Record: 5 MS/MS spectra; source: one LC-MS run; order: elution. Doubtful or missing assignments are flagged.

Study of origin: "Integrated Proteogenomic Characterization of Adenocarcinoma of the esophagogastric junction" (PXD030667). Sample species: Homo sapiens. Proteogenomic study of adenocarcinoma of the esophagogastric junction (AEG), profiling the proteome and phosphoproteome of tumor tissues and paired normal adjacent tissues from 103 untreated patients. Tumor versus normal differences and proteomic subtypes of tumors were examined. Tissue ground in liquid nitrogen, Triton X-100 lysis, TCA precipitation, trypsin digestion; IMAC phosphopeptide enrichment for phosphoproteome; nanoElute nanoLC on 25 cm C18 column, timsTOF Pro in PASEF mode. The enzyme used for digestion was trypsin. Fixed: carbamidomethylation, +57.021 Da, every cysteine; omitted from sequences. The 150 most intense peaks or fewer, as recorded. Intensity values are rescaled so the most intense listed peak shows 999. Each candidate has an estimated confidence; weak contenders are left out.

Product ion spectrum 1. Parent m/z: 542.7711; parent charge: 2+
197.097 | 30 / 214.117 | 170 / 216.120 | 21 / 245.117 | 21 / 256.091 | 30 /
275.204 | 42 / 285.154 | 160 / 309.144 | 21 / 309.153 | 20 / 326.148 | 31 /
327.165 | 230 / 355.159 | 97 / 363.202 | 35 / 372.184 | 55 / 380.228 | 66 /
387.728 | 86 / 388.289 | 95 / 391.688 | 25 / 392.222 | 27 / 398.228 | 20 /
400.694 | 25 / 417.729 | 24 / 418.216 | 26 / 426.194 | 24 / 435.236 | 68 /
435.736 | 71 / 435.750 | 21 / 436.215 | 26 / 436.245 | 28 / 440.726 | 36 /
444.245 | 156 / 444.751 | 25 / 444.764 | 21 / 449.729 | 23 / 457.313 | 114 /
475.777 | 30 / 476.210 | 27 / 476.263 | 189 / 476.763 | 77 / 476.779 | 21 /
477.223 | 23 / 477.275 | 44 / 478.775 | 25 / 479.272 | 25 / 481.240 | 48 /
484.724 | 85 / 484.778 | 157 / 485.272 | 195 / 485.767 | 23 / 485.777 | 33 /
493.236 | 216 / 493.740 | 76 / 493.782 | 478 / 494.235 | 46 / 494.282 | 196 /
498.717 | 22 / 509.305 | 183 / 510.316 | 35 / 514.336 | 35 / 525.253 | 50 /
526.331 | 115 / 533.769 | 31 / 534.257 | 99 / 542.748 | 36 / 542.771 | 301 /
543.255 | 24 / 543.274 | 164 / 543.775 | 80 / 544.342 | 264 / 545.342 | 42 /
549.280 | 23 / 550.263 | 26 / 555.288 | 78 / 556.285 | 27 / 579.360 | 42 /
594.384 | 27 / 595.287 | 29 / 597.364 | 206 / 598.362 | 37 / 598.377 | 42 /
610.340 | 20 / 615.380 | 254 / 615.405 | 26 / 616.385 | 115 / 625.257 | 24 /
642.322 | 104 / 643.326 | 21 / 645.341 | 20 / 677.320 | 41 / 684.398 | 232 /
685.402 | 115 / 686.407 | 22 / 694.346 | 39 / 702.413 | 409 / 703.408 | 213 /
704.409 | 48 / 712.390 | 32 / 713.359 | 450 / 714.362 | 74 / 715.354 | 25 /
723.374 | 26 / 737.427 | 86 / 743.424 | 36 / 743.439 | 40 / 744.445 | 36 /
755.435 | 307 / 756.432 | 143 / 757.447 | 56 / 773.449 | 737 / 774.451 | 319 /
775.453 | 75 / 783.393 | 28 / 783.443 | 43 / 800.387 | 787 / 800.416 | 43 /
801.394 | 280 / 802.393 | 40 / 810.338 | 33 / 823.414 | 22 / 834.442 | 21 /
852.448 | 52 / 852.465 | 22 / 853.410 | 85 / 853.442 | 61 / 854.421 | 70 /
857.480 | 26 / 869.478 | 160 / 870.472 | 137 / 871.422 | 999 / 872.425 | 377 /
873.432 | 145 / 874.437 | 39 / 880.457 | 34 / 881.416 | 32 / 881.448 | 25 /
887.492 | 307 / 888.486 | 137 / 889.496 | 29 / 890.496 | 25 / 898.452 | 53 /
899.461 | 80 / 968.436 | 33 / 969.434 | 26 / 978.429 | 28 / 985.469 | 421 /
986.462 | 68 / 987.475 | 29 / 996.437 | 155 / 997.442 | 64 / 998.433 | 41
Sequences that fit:
1. VNASASS[Phospho]LKK	98%
Elemental formula: C42H78N13O18P
Error: -4.5 ppm
Protein: Fascin (FSCN1, Q16658)
Position in protein: 33-42
Order taken from the database: none
Fragment annotation: b2 at 214.117, y2 at 275.204, b3 at 285.154, b4-NH3 at 355.159, b4 at 372.184, y3 at 388.289, y7-H2O++ at 391.688, y7++ at 400.694, b5-NH3 at 426.194, y8++ at 436.215, y9-H3PO4++ at 444.245, y9-H3PO4++ isotope at 444.751, y4-H3PO4 at 457.313, y9-NH3++ at 484.724, y9++ at 493.236, y9++ isotope at 493.740, precursor-H3PO4++ at 493.782, precursor-H3PO4++ isotope at 494.282, precursor-H2O++ at 533.769, precursor-NH3++ at 534.257, precursor++ at 542.771, precursor++ isotope at 543.274, precursor++ 2nd isotope at 543.775, y4 at 555.288, y6-H3PO4 at 615.380, y6-H3PO4 isotope at 616.385, y5 at 642.322, y5 isotope at 643.326, y7-H3PO4 at 702.413, y6 at 713.359, y6 isotope at 714.362, y8-H3PO4 at 773.449, y8-H3PO4 isotope at 774.451, y8-H3PO4 2nd isotope at 775.453, y7 at 800.387, y7 isotope at 801.394, y7 2nd isotope at 802.393, b8 at 810.338, y8-H2O at 853.410, y8-H2O isotope at 854.421, y8 at 871.422, y8 isotope at 872.425, y8 2nd isotope at 873.432, y8 3rd isotope at 874.437, y9-H3PO4 at 887.492, y9-NH3 at 968.436, y9-NH3 isotope at 969.434, y9 at 985.469

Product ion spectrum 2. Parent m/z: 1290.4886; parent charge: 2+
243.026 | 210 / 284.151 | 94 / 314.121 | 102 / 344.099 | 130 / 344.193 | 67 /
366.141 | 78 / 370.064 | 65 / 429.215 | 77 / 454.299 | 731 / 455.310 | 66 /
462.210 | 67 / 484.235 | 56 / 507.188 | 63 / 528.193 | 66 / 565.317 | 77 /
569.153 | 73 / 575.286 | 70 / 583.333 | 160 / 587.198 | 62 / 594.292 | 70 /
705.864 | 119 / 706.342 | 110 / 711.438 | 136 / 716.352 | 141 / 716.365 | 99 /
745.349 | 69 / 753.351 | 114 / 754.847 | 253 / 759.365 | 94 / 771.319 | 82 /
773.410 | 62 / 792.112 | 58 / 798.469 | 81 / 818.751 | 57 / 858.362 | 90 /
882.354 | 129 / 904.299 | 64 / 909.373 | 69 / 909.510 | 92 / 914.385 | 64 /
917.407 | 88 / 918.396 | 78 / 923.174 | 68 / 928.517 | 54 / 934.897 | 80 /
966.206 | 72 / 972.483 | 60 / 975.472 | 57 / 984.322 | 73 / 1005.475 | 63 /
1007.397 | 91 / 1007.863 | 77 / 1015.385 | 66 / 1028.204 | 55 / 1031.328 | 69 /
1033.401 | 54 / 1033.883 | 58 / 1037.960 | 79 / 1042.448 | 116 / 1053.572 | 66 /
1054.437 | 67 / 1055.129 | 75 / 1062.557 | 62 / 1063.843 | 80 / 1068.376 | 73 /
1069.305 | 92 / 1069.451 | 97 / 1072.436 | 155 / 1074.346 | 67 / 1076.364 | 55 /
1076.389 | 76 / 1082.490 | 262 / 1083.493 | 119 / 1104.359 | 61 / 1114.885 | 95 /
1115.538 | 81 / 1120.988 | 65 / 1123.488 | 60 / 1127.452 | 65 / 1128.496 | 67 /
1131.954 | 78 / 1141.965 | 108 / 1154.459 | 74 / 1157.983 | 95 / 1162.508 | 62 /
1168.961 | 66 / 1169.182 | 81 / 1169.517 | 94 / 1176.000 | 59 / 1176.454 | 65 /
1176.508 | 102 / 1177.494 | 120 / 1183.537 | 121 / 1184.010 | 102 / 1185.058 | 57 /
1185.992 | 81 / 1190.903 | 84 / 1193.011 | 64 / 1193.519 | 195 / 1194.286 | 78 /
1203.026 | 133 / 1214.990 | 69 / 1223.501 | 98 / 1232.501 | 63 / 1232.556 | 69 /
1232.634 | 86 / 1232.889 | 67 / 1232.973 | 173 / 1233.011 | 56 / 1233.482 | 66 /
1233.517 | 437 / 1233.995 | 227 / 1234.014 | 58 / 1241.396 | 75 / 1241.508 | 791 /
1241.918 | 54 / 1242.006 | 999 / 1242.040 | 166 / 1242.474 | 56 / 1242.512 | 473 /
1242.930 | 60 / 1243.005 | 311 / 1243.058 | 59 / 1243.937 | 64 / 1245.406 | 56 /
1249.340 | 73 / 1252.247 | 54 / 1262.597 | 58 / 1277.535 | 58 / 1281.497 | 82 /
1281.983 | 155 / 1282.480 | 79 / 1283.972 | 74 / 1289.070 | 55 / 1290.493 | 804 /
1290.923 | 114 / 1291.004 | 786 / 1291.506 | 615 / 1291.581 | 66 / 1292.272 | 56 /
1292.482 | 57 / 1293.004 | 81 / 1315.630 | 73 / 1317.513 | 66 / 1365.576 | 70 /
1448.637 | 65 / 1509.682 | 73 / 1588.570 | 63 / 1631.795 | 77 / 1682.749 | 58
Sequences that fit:
1. NSVQSGES[Phospho]DS[Phospho]DEEEESKEPPIK	35%
2. NSVQS[Phospho]GESDS[Phospho]DEEEESKEPPIK	20%
3. NS[Phospho]VQSGESDS[Phospho]DEEEESKEPPIK	15%
4. NSVQSGES[Phospho]DSDEEEES[Phospho]KEPPIK	5%
The doubt is over which residue is modified.
Fragment annotation, assuming the first: y4 at 454.299, y6 at 711.438, b8-H3PO4 at 771.319, y7 at 798.469, b9 at 984.322, b18++ at 1063.843, y18++ at 1076.389, precursor-H3PO4++ at 1241.508, precursor-H3PO4++ isotope at 1242.006, precursor-H3PO4++ 2nd isotope at 1242.512, precursor-H3PO4++ 3rd isotope at 1243.005, precursor-NH3++ at 1281.983, precursor-NH3++ isotope at 1282.480, precursor++ at 1290.493, precursor++ isotope at 1291.004, precursor++ 2nd isotope at 1291.506

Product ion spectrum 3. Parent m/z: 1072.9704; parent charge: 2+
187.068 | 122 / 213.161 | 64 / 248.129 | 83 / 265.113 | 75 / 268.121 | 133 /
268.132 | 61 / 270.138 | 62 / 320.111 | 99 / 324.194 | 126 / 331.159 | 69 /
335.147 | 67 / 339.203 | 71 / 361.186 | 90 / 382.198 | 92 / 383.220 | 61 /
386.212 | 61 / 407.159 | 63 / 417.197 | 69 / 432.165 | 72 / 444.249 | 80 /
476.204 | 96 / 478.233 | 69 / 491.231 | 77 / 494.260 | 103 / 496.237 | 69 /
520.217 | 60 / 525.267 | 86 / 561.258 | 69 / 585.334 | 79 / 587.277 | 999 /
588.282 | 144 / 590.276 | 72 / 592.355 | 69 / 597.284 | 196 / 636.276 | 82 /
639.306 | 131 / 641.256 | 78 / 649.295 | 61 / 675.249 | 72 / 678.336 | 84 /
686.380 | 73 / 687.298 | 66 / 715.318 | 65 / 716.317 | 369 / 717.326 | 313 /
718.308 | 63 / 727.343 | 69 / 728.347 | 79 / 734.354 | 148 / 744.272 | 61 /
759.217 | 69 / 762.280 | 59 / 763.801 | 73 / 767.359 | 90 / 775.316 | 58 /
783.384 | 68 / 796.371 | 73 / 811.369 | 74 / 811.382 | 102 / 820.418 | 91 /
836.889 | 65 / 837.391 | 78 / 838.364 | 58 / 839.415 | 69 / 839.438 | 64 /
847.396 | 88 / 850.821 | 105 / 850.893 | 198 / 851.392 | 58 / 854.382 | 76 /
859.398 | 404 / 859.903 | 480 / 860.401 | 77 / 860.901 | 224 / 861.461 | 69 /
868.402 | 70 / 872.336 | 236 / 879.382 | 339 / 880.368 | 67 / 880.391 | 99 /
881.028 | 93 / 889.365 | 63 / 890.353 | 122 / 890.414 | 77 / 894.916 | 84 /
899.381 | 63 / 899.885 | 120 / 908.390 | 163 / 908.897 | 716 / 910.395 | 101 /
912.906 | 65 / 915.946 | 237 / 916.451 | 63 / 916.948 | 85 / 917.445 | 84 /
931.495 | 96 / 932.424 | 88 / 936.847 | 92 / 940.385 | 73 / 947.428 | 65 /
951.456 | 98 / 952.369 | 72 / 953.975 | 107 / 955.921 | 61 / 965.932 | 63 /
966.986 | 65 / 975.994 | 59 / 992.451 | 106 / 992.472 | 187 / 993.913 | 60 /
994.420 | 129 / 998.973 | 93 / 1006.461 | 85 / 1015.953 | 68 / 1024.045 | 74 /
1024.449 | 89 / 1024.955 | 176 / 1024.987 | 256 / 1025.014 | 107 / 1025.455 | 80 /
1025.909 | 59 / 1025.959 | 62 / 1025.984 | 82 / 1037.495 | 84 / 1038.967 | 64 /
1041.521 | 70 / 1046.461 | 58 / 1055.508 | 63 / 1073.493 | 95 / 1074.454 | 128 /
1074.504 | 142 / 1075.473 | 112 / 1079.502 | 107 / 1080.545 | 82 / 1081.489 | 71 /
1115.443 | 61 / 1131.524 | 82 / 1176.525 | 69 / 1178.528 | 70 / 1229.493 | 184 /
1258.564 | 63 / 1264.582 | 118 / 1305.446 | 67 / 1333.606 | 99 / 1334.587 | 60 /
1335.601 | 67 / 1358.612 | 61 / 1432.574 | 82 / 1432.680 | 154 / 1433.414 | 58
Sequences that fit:
1. ESLPSTVS[Phospho]ANSLYEPEGER	95%
Elemental formula: C87H138N23O38P
Error: -2.2 ppm
Protein: Arf-GAP with coiled-coil, ANK repeat and PH domain-containing protein 2 (ACAP2, Q15057)
Position in protein: 574-592
Order taken from the database: E1-L3, P4-S8, P15-E16, G17-R19
Fragment annotation: y3 at 361.186, internal NSLY at 478.233, b5-H2O at 496.237, y5 at 587.277, y5 isotope at 588.282, y10++ at 597.284, y6 at 716.317, y6 isotope at 717.326, y14-H3PO4++ at 767.359, b8-H3PO4 at 783.384, y16-H3PO4++ at 859.398, y16-H3PO4++ isotope at 859.903, y16-H3PO4++ 2nd isotope at 860.401, y7 at 879.382, y7 isotope at 880.391, y16-H2O++ at 899.381, y16-NH3++ at 899.885, y16++ at 908.390, y17-H3PO4++ at 915.946, y17-H3PO4++ isotope at 916.451, y17-H3PO4++ 2nd isotope at 916.948, y17-H3PO4++ 3rd isotope at 917.445, y17-H2O++ at 955.921, y8 at 992.472, b11-H3PO4 at 1055.508, y9 at 1079.502, y10-NH3 at 1176.525, y11 at 1264.582, y12-H3PO4 at 1333.606, y13-H3PO4 at 1432.680

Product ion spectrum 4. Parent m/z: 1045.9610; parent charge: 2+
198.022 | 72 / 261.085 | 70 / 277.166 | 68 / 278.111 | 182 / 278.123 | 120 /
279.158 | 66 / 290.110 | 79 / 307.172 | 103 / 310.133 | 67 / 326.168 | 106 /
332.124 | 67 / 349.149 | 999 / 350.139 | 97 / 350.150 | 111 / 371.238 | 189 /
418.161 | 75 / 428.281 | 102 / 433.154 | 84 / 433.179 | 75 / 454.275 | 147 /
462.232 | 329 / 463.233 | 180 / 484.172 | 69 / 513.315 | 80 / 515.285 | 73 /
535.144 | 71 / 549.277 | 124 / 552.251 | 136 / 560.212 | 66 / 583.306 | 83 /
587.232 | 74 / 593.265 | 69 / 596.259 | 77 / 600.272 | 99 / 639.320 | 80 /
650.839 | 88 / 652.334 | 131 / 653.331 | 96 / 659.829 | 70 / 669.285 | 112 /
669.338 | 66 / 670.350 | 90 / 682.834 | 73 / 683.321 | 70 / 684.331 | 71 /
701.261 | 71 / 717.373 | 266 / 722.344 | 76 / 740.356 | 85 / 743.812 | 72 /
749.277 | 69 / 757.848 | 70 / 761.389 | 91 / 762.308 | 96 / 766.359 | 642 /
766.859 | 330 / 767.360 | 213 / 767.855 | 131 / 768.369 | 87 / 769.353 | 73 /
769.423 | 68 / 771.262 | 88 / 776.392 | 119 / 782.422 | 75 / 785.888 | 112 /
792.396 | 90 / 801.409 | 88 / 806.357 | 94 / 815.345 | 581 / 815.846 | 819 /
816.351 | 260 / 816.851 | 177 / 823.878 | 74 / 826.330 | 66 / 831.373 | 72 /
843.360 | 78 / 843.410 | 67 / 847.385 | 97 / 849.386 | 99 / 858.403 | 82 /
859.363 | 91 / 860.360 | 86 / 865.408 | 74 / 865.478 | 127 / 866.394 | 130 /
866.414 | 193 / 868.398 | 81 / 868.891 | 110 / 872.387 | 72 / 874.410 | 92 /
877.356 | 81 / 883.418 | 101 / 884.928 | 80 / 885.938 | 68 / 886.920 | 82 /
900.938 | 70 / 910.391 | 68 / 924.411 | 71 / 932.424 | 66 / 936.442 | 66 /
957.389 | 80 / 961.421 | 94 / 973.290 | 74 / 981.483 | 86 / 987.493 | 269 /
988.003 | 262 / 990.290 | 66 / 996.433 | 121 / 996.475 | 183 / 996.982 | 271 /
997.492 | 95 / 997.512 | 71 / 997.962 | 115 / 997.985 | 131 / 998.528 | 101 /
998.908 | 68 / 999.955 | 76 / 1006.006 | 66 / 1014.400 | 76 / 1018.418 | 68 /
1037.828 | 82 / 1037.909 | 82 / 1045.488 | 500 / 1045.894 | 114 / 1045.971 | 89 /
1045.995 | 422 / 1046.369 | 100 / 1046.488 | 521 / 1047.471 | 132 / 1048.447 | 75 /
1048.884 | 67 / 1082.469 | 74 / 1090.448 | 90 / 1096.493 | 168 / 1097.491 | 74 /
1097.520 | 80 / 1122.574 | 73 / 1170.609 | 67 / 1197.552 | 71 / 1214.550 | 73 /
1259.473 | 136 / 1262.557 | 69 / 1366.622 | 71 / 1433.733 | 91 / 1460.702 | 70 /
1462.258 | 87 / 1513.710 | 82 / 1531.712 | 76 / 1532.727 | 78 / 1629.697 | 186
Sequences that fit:
1. NYALPS[Phospho]PATTEGGSLT[Phospho]PVR	95%
2. NYALPSPAT[Phospho]TEGGSLT[Phospho]PVR	5%
The doubt is over which residue is modified.
Elemental formula: C84H137N23O35P2
Error: -2.3 ppm
Protein: Regulatory-associated protein of mTOR (RPTOR, Q8N122)
Position in protein: 691-709
Order taken from the database: N1-Y2, P5-S6, P7-A8, T10-E11, G12-L15, P17-R19
Fragment annotation, assuming the first: b2-NH3 at 261.085, b2 at 278.111, b3-NH3 at 332.124, b3 at 349.149, b3 isotope at 350.150, y3 at 371.238, y4-H3PO4 at 454.275, b4 at 462.232, b4 isotope at 463.233, y4 at 552.251, y13++ at 683.321, y15-H3PO4++ at 766.359, y15-H3PO4++ isotope at 766.859, y15-H3PO4++ 2nd isotope at 767.360, y15++ at 815.345, y15++ isotope at 815.846, y15++ 2nd isotope at 816.351, y15++ 3rd isotope at 816.851, y8-NH3 at 849.386, y8 at 866.414, b8-NH3 at 877.356, precursor-H3PO4++ at 996.982, precursor-H3PO4++ isotope at 997.492, precursor-H3PO4++ 2nd isotope at 997.985, y10-H3PO4 at 998.528, y10 at 1096.493, y10 isotope at 1097.491, y12-H3PO4 at 1170.609, y11 at 1197.552, y15-H3PO4 at 1531.712, y15-H3PO4 isotope at 1532.727, y15 at 1629.697

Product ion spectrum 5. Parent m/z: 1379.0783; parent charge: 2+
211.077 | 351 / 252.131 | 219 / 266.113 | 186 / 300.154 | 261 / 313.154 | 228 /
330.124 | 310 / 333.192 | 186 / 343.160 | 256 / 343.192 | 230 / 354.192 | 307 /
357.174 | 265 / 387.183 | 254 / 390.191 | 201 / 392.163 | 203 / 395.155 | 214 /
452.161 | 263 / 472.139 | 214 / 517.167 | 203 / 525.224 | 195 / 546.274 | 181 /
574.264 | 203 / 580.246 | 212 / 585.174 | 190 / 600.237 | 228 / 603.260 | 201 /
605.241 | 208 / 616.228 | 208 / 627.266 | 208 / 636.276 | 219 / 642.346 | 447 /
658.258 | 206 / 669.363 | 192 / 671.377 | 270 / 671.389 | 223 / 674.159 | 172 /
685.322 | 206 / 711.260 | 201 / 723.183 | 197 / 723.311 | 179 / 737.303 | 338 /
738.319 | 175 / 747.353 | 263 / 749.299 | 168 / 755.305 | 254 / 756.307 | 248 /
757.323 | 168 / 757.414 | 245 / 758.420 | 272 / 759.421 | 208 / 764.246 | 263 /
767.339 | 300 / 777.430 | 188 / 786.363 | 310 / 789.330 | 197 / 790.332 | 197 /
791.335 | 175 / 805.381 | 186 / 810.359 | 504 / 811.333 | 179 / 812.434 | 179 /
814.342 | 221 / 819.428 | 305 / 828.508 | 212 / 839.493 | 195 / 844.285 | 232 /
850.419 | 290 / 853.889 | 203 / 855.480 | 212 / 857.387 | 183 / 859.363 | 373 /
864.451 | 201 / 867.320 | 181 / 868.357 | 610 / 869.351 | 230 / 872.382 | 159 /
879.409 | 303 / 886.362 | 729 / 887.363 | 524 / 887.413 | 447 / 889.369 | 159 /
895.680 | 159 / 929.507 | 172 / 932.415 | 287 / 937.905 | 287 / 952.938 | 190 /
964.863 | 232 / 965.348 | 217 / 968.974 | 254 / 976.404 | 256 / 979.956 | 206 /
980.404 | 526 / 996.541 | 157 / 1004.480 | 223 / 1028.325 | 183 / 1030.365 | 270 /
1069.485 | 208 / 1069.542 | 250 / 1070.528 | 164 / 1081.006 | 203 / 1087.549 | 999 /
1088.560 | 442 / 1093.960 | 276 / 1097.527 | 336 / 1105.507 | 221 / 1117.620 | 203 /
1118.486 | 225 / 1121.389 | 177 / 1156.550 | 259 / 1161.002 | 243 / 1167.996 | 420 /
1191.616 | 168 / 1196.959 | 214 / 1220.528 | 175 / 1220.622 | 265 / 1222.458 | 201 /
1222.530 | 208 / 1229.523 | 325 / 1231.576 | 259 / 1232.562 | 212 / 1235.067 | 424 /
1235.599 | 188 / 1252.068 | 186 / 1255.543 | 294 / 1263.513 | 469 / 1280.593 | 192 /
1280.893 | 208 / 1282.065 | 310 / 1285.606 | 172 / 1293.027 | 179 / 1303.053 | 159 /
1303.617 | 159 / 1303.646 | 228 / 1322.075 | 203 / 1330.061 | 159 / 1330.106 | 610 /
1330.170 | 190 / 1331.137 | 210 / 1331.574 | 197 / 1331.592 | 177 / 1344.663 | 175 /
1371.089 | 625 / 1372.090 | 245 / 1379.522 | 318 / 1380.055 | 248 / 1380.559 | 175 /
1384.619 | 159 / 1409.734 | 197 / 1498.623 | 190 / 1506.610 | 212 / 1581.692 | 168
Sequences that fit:
1. GPPEGSETMPYIDES[Phospho]PTMSPQLSAR	70%
2. GPPEGSETMPY[Phospho]IDESPTMSPQLSAR	15%
The doubt is over which residue is modified.
Protein: Active breakpoint cluster region-related protein (ABR, Q12979)
Position in protein: 39-63
Fragment annotation, assuming the first: b3 at 252.131, y3 at 333.192, b6 at 525.224, y6 at 671.389, b8-H2O at 737.303, b8 at 755.305, b8 isotope at 756.307, y7 at 758.420, y7 isotope at 759.421, b9-H2O at 868.357, b9 at 886.362, b9 isotope at 887.363, y16-H3PO4++ at 887.413, y17-H3PO4++ at 952.938, y10-H2O at 1069.542, y10-NH3 at 1070.528, y10 at 1087.549, y10 isotope at 1088.560, y12-H3PO4 at 1285.606, y23-H2O++ at 1293.027, precursor-H3PO4++ at 1330.106, y13 at 1498.623